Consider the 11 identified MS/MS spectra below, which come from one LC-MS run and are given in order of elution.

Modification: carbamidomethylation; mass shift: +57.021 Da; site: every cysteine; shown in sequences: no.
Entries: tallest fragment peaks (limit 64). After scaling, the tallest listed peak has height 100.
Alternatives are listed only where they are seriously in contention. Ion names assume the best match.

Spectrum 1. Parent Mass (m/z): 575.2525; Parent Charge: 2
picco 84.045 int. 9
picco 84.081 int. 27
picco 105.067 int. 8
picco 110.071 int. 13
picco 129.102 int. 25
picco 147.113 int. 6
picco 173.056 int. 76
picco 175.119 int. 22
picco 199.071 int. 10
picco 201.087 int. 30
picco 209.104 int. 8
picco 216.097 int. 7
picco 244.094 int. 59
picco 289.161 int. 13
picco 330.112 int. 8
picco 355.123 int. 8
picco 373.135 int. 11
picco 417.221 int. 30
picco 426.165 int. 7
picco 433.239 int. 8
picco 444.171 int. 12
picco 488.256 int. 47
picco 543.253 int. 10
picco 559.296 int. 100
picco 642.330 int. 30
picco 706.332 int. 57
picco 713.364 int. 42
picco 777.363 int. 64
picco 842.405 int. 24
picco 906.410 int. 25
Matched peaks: y5+ at 559.296, b2+ at 173.056, y7+ at 777.363, b3+ at 244.094, y6+ at 706.332, y4+ at 488.256, y7-CH4SO+ at 713.364, int. AE at 201.087, y3+ at 417.221, y6-CH4SO+ at 642.330, y8+ at 906.410, y1+ at 175.119, y2+ at 289.161, b5+ at 444.171, b4+ at 373.135, precursor-CH4SO++ at 543.253, immonium E-H2O at 84.045, b4-H2O+ at 355.123, b5-H2O+ at 426.165, a3+ at 216.097
Matches:
1. DGAEAM[Oxidation]AAQNR (very high)
Mass error: +2.1 ppm; Explained intensity: 83%; Observed mass: 1148.490 Da; Order taken from the database: D1-G2

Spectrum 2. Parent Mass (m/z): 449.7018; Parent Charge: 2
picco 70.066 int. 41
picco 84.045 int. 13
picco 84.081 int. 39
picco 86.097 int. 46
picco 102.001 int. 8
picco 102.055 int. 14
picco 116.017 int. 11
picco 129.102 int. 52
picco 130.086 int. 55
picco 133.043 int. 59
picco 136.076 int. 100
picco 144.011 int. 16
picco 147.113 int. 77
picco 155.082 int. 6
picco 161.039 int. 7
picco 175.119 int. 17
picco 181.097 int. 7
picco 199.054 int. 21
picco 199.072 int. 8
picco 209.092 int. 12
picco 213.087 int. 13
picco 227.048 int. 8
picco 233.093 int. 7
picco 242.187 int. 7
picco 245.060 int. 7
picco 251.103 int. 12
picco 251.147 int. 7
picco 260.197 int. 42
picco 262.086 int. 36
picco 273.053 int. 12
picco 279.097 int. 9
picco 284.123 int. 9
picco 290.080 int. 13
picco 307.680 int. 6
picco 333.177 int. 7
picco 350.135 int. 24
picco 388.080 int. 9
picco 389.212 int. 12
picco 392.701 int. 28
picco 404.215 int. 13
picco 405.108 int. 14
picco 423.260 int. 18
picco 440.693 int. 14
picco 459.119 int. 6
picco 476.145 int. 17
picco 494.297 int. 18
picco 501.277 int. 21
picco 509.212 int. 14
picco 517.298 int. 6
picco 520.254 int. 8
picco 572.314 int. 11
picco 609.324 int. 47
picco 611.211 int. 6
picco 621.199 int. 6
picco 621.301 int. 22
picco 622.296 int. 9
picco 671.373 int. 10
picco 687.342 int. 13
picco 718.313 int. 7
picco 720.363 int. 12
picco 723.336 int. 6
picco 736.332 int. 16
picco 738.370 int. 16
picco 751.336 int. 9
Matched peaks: immonium Y at 136.076, y1+ at 147.113, a1+ at 133.043, y1-NH3+ at 130.086, y1-H2O+ at 129.102, y5+ at 609.324, immonium L/I at 86.097, y2+ at 260.197, immonium K-NH3 at 84.081, a2+ at 262.086, int. DAY at 350.135, y3+ at 423.260, y4+ at 494.297, b4+ at 476.145, y6+ at 738.370, immonium E at 102.055, precursor-H2O++ at 440.693, b3+ at 405.108, immonium E-H2O at 84.045, b2+ at 290.080, y6-H2O+ at 720.363, y2-H2O+ at 242.187, b5-H2O+ at 621.199
Matches:
1. CEDAYLK (very high)
Mass error: -1.3 ppm; Explained intensity: 61%; Observed mass: 897.389 Da; Order taken from the database: none

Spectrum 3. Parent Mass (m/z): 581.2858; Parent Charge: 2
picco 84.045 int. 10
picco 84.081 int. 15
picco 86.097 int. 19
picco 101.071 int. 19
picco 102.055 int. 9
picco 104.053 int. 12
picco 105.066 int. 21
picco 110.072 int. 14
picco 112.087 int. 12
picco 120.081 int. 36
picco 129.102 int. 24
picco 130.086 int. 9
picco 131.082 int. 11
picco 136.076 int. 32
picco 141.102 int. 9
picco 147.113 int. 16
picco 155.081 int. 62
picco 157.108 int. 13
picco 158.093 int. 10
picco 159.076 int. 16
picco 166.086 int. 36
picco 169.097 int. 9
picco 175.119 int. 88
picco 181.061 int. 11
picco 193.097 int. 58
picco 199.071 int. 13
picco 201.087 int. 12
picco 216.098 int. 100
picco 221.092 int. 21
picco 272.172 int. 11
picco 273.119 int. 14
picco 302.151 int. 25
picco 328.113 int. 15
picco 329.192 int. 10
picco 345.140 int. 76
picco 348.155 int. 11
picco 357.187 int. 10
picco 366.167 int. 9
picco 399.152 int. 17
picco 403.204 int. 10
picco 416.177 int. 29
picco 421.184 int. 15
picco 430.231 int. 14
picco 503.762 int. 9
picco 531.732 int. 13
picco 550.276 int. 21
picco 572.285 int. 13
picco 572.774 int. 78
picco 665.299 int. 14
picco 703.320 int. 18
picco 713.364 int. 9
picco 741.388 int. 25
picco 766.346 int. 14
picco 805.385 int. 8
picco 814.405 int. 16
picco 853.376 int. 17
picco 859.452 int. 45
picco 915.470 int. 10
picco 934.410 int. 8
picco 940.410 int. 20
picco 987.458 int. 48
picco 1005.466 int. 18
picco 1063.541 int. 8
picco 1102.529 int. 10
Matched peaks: y1+ at 175.119, precursor-NH3++ at 572.774, b9+ at 987.458, b7+ at 741.388, immonium L/I at 86.097, y9+ at 1005.466, y3+ at 421.184, y2-NH3+ at 273.119, y1-H2O+ at 157.108, precursor-H2O++ at 572.285, immonium M at 104.053, immonium R-NH3 at 112.087, b3+ at 357.187, a3+ at 329.192, y1-NH3+ at 158.093, immonium E-H2O at 84.045, immonium E at 102.055, y7+ at 805.385
Matches:
1. RAEALAEMDR (high)
Mass error: -3.2 ppm; Explained intensity: 29%; Observed mass: 1160.557 Da; Order taken from the database: A2-E3, A4-E7, M8-D9

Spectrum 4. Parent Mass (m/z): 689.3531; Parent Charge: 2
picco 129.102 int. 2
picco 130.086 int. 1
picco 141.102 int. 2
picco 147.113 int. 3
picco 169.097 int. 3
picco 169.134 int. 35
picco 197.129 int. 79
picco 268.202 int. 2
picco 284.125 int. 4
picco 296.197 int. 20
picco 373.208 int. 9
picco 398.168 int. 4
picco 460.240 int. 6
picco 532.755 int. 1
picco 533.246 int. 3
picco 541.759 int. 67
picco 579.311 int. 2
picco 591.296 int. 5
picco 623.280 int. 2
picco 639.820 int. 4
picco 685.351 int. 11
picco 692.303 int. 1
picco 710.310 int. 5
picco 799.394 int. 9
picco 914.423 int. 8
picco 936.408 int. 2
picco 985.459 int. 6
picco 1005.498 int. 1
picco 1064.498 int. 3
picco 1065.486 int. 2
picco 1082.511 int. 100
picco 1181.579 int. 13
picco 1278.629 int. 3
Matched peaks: y10+ at 1082.511, b2+ at 197.129, y10++ at 541.759, a2+ at 169.134, b3+ at 296.197, y11+ at 1181.579, y6+ at 685.351, y3+ at 373.208, y7+ at 799.394, y8+ at 914.423, y9+ at 985.459, y4+ at 460.240, y11++ at 591.296, y12++ at 639.820, int. PADN at 398.168, int. PAD at 284.125, y10-NH3++ at 533.246, y1+ at 147.113, y12+ at 1278.629, y10-H2O+ at 1064.498, int. PA at 169.097, int. PA-CO at 141.102, y10-NH3+ at 1065.486, a3+ at 268.202, int. PADNPQ at 623.280, y1-H2O+ at 129.102, b6+ at 579.311, y1-NH3+ at 130.086, y10-H2O++ at 532.755, b10+ at 1005.498
Matches:
1. VPVPADNPQSPEK (very high)
Mass error: -1.4 ppm; Explained intensity: 98%; Observed mass: 1376.692 Da; Order taken from the database: P8-Q9, P11-E12

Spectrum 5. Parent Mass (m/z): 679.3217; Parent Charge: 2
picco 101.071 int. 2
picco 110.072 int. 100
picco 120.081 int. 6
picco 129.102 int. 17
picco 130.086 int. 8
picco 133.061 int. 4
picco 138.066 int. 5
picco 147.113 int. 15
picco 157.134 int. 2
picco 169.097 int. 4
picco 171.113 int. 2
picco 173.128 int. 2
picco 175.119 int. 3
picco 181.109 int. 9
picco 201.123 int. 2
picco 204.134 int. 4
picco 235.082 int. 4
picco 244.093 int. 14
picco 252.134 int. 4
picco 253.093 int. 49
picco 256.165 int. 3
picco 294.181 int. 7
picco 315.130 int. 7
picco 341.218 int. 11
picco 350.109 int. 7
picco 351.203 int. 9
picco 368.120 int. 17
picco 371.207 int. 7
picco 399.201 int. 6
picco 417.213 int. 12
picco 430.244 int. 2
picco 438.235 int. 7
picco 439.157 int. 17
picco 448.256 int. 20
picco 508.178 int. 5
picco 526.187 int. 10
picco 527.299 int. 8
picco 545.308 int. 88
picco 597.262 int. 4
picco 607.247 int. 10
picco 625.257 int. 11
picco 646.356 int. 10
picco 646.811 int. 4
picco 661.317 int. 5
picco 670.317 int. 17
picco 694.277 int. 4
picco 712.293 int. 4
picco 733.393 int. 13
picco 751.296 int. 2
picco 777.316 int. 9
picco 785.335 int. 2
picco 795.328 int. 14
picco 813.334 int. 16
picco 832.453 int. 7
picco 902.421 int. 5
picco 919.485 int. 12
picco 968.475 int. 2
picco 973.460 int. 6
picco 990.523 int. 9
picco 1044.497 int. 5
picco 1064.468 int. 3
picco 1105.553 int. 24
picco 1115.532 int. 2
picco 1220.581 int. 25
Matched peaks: immonium H at 110.072, y5+ at 545.308, b2+ at 253.093, y12+ at 1220.581, y11+ at 1105.553, y4+ at 448.256, b3+ at 368.120, b4+ at 439.157, precursor-H2O++ at 670.317, y1-H2O+ at 129.102, b8+ at 813.334, y1+ at 147.113, b8-H2O+ at 795.328, y7+ at 733.393, y9+ at 919.485, b6+ at 625.257, b6-H2O+ at 607.247, b5+ at 526.187, y6+ at 646.356, y3+ at 351.203, y10+ at 990.523, y1-NH3+ at 130.086, y8+ at 832.453, y2+ at 294.181, b3-H2O+ at 350.109, immonium F at 120.081, int. PPGF at 399.201, b5-H2O+ at 508.178, b2-H2O+ at 235.082, int. PPG at 252.134, b7+ at 712.293, b7-H2O+ at 694.277, b12-H2O++ at 597.262, b11+ at 1064.468, y4-H2O+ at 430.244
Matches:
1. HDDASVSTPPGFK (very high)
Mass error: -1.6 ppm; Explained intensity: 79%; Observed mass: 1356.629 Da; Order taken from the database: none

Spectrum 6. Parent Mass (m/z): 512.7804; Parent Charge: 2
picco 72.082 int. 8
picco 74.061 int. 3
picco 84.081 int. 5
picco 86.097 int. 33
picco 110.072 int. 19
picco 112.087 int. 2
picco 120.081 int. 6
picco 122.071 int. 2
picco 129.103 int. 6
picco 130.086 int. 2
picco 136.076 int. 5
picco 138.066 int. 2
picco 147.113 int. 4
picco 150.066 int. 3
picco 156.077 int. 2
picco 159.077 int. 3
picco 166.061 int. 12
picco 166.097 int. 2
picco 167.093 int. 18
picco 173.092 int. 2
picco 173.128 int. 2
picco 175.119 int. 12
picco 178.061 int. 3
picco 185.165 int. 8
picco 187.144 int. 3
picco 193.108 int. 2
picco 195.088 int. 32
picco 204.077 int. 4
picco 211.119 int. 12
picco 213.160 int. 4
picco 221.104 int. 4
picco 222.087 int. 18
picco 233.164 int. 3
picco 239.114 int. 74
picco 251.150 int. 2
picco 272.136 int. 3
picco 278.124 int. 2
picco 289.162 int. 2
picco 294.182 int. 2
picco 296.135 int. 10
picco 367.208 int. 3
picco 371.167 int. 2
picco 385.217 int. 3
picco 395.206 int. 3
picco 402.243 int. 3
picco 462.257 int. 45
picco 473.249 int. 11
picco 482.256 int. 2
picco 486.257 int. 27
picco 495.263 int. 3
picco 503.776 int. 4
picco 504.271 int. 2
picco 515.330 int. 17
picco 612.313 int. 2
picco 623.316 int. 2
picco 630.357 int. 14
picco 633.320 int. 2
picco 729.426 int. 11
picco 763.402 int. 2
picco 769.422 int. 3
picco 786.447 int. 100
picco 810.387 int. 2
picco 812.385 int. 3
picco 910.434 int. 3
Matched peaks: y7+ at 786.447, b2+ at 239.114, y8++ at 462.257, immonium L/I at 86.097, int. HG at 195.088, immonium H at 110.072, int. HG-CO at 167.093, y4+ at 515.330, y5+ at 630.357, y1+ at 175.119, a2+ at 211.119, y6+ at 729.426, b3+ at 296.135, immonium V at 72.082, precursor-H2O++ at 503.776, b2-H2O+ at 221.104, b4+ at 395.206, y3-NH3+ at 385.217, y3+ at 402.243, a1+ at 74.061, y2-NH3+ at 272.136, a4+ at 367.208, y7-NH3+ at 769.422, b3-H2O+ at 278.124, b6+ at 623.316, y2+ at 289.162, immonium R-NH3 at 112.087, precursor-NH3++ at 504.271
Matches:
1. THGVDLLNR (very high)
Mass error: +0.1 ppm; Explained intensity: 73%; Observed mass: 1023.546 Da; Order taken from the database: none

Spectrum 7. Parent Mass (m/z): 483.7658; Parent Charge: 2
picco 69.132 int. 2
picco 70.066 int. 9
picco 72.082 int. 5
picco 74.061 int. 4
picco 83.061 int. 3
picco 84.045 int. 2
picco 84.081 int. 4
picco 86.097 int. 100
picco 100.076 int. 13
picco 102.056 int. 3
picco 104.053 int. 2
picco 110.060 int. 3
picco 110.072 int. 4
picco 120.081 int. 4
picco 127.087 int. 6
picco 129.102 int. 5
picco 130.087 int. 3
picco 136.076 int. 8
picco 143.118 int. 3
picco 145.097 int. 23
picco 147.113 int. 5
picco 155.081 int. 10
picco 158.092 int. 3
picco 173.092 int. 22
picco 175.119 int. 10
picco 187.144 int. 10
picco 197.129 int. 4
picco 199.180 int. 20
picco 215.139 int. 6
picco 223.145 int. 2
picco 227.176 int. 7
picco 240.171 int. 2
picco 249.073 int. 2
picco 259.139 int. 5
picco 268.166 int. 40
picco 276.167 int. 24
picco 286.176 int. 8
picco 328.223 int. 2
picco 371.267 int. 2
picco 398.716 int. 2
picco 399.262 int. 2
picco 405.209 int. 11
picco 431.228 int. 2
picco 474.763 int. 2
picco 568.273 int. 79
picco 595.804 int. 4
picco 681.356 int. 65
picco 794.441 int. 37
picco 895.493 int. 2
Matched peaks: immonium L/I at 86.097, y4+ at 568.273, y5+ at 681.356, b3-H2O+ at 268.166, y6+ at 794.441, y2+ at 276.167, a2+ at 145.097, b2+ at 173.092, int. LL-CO at 199.180, y3+ at 405.209, b2-H2O+ at 155.081, int. TL-CO at 187.144, y1+ at 175.119, b3+ at 286.176, immonium Y at 136.076, int. LL at 227.176, int. TL at 215.139, y2-NH3+ at 259.139, immonium T at 74.061, int. TL-H2O at 197.129, y1-NH3+ at 158.092, immonium E at 102.056, y7+ at 895.493, a4+ at 371.267, immonium E-H2O at 84.045, b4+ at 399.262, precursor-H2O++ at 474.763, int. TLL at 328.223
Matches:
1. ATLLYETR (very high)
Mass error: -1.2 ppm; Explained intensity: 86%; Observed mass: 965.517 Da; Order taken from the database: none

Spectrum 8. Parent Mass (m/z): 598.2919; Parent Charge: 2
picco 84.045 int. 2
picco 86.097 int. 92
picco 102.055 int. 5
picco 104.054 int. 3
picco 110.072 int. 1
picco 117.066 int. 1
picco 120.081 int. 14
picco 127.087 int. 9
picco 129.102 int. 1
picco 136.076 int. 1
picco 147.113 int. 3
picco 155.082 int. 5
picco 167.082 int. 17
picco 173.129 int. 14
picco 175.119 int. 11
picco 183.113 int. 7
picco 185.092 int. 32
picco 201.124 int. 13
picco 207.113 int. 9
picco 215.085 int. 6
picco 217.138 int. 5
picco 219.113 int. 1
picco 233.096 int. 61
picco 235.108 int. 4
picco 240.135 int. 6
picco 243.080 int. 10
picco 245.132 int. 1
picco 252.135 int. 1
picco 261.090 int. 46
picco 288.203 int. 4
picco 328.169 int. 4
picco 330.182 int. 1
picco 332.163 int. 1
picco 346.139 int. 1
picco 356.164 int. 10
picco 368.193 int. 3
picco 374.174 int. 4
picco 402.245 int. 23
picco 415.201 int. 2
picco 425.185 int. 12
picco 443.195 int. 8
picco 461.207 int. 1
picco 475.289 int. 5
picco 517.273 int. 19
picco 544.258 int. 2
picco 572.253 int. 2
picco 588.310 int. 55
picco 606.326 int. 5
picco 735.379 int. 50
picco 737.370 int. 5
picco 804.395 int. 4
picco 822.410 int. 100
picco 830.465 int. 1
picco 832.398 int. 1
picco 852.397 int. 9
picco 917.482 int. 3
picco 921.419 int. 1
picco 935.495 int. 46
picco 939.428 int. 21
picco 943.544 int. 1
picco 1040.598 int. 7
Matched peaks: y7+ at 822.410, immonium L/I at 86.097, a2+ at 233.096, y5+ at 588.310, y6+ at 735.379, b2+ at 261.090, y8+ at 935.495, y3+ at 402.245, y4+ at 517.273, int. LS-CO at 173.129, immonium F at 120.081, int. LS at 201.124, y1+ at 175.119, b3-H2O+ at 356.164, b2-H2O+ at 243.080, int. SF-CO at 207.113, b4-H2O+ at 443.195, int. LS-H2O at 183.113, a1+ at 102.055, int. ML-CO at 217.138, int. SF at 235.108, b3+ at 374.174, y7-H2O+ at 804.395, y2+ at 288.203, y6++ at 368.193, y8-H2O+ at 917.482, immonium M at 104.054, immonium E-H2O at 84.045, int. MLS at 332.163, int. ML at 245.132, int. FA at 219.113, b4+ at 461.207
Matches:
1. EMLSFADNLR (very high)
Mass error: -0.9 ppm; Explained intensity: 79%; Observed mass: 1194.569 Da; Order taken from the database: E1-M2
Another precursor seems to contribute: GSLSDMMSQLK (2+), giving y1+ at 147.113, y4+ at 475.289, y5+ at 606.326, y6+ at 737.370, y7+ at 852.397, y8+ at 939.428

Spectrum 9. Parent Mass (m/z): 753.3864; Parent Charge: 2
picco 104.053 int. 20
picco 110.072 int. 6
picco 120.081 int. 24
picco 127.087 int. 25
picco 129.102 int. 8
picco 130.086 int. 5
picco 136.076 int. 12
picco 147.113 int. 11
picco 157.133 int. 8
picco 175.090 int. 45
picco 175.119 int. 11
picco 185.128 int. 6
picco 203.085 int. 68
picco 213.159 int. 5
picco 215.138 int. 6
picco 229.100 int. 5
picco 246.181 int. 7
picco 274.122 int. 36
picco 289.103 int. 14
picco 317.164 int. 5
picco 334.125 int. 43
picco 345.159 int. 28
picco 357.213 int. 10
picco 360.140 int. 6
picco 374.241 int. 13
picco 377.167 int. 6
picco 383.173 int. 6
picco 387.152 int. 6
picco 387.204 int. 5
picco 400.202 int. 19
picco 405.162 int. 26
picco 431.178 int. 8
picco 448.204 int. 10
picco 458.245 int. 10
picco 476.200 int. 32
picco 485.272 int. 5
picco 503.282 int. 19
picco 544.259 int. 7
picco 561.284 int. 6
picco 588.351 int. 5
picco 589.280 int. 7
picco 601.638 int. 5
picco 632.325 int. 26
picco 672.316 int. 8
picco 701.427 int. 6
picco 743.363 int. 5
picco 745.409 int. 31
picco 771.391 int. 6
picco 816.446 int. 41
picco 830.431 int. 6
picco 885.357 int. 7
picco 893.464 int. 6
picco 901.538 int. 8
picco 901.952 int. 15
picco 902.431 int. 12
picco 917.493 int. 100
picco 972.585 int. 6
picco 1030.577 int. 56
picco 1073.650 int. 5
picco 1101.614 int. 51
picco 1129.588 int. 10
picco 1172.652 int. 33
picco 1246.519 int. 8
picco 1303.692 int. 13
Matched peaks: y8+ at 917.493, b2+ at 203.085, y9+ at 1030.577, y10+ at 1101.614, a2+ at 175.090, b3+ at 334.125, y7+ at 816.446, int. MAA at 274.122, y11+ at 1172.652, b5+ at 476.200, y6+ at 745.409, b4+ at 405.162, y5+ at 632.325, immonium M at 104.053, y4+ at 503.282, y12+ at 1303.692, y3+ at 374.241, y1+ at 147.113, a5+ at 448.204, y3-NH3+ at 357.213, b7-H2O+ at 672.316, y1-H2O+ at 129.102, int. AI-CO at 157.133, b6+ at 589.280, y2+ at 246.181, int. AI at 185.128, int. IT at 215.138, a4+ at 377.167, b4-H2O+ at 387.152, a6+ at 561.284, y1-NH3+ at 130.086, int. MAAI at 387.204, y4-H2O+ at 485.272, b8-H2O+ at 743.363
Matches:
1. AMMAAITALEEQVK (very high)
Mass error: -3.1 ppm; Explained intensity: 72%; Observed mass: 1504.758 Da; Order taken from the database: A1-M2

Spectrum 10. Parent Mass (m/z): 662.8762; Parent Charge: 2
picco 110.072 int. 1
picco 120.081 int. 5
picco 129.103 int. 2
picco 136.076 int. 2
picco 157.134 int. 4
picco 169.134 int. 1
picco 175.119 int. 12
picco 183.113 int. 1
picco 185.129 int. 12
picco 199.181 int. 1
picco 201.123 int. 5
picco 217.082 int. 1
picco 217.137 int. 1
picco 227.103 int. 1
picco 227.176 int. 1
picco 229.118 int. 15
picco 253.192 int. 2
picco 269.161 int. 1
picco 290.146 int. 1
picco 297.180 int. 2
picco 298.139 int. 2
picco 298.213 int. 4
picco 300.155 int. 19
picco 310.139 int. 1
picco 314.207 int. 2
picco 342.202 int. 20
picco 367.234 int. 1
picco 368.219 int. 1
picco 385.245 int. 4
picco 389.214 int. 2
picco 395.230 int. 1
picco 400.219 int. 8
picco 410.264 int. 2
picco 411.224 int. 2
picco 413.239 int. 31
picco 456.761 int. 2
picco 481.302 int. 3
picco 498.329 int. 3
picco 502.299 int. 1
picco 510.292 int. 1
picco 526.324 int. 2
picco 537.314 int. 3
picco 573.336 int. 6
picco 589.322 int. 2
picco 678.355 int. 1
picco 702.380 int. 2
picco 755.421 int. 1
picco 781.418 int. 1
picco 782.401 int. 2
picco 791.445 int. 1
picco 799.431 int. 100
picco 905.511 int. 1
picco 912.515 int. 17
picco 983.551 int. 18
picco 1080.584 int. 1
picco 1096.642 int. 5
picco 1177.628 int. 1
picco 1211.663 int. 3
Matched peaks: y7+ at 799.431, b4+ at 413.239, b3+ at 342.202, int. DIA at 300.155, y9+ at 983.551, y8+ at 912.515, b2+ at 229.118, y1+ at 175.119, int. IA at 185.129, y7++ at 400.219, y5+ at 573.336, a2+ at 201.123, y10+ at 1096.642, int. IA-CO at 157.134, a4+ at 385.245, int. IAL at 298.213, y11+ at 1211.663, a5+ at 498.329, y6+ at 702.380, int. ALPE at 411.224, b5+ at 526.324, int. PEA at 298.139, a3+ at 314.207, y7-NH3+ at 782.401, y8++ at 456.761, y3+ at 389.214, b4-H2O+ at 395.230, y4+ at 502.299, int. PE at 227.103, int. PEALV at 510.292, y2+ at 290.146, y7-H2O+ at 781.418
Matches:
1. IDIALPEALVDR (very high)
Mass error: -1.5 ppm; Explained intensity: 88%; Observed mass: 1323.738 Da; Order taken from the database: none

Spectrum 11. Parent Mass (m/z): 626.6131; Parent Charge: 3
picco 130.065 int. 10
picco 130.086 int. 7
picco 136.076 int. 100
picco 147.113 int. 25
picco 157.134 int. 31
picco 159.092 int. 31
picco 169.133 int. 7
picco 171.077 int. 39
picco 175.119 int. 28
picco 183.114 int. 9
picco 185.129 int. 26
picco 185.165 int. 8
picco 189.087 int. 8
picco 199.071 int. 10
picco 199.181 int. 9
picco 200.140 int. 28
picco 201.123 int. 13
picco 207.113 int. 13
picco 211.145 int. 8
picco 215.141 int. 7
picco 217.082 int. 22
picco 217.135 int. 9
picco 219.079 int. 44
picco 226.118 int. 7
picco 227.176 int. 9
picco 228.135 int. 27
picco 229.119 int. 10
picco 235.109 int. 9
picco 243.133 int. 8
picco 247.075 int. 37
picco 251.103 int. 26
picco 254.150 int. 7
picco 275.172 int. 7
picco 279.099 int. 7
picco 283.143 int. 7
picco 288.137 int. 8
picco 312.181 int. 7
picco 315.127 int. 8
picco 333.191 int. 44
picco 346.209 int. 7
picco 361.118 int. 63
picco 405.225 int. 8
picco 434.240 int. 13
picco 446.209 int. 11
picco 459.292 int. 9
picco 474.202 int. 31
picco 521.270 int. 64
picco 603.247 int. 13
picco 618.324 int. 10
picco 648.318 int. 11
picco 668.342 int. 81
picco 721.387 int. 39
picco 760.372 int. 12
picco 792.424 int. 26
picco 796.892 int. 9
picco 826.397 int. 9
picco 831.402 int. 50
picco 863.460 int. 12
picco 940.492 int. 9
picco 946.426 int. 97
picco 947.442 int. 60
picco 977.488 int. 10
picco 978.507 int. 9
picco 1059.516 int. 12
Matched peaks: immonium Y at 136.076, y7+ at 946.426, y5+ at 668.342, y4+ at 521.270, b3+ at 361.118, y6+ at 831.402, a2+ at 219.079, y2+ at 333.191, int. ST-H2O at 171.077, b2+ at 247.075, immonium W at 159.092, b4+ at 474.202, int. NI-CO at 200.140, int. NI at 228.135, int. DY-CO at 251.103, y1+ at 147.113, int. ES at 217.082, y3+ at 434.240, int. ID-CO at 201.123, int. FS-CO at 207.113, b5+ at 603.247, y8+ at 1059.516, a4+ at 446.209, int. ES-H2O at 199.071, int. ID at 229.119, int. FS at 235.109, int. TW at 288.137, int. IE at 243.133, int. ST at 189.087, y1-NH3+ at 130.086, int. DY at 279.099, int. IE-CO at 215.141
Matches:
1. DMNIESEIDYFSTWK (very high)
Mass error: -0.8 ppm; Explained intensity: 69%; Observed mass: 1876.817 Da; Order taken from the database: D1-M2, S6-E7

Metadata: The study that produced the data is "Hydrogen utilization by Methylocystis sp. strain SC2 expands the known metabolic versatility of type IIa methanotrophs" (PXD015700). This sample is of Methylocystis hydrogenophila origin. Sample conditions: strain: SC2; material: cells. Proteolytic enzyme: trypsin. Instrument for these spectra: Q Exactive.